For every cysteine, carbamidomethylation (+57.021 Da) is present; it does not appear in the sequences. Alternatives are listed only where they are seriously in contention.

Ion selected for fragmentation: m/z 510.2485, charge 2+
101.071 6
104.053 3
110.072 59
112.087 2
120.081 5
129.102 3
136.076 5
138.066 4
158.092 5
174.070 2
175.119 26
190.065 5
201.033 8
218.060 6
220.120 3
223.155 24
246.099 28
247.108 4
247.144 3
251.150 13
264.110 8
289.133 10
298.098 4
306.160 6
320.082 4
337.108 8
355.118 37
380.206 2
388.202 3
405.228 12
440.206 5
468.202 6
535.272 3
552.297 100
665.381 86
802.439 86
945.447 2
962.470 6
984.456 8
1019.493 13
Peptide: GCHIFVMR
Confidence: confident
PTMs: only the fixed ones; Matched intensity: 86%; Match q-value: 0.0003; Protein's organism: Trypanosoma brucei; Observed mass: 1018.482 Da
Peaks accounted for: 104.053 = immonium M | 110.072 = immonium H | 112.087 = immonium R-NH3 | 120.081 = immonium F | 158.092 = y1-NH3 | 175.119 = y1 | 190.065 = a2 | 218.060 = b2 | 223.155 = int(HI-CO) | 247.144 = int(FV) | 251.150 = int(HI) | 289.133 = y2-NH3 | 298.098 = int(CH) | 306.160 = y2 | 337.108 = b3-H2O | 355.118 = b3 | 388.202 = y3-NH3 | 405.228 = y3 | 440.206 = a4 | 468.202 = b4 | 535.272 = y4-NH3 | 552.297 = y4 | 665.381 = y5 | 802.439 = y6 | 945.447 = y7-NH3 | 962.470 = y7 | 1019.493 = precursor

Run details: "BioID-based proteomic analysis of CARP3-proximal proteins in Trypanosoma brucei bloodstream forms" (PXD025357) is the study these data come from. Sample species: Trypanosoma brucei. Sample conditions: material: cells; time: bloodstream form. Cleaved with trypsin. What were the spectra measured on? Q Exactive. Multiply charged fragments may be listed at their singly charged m/z, since the data were charge-deconvoluted.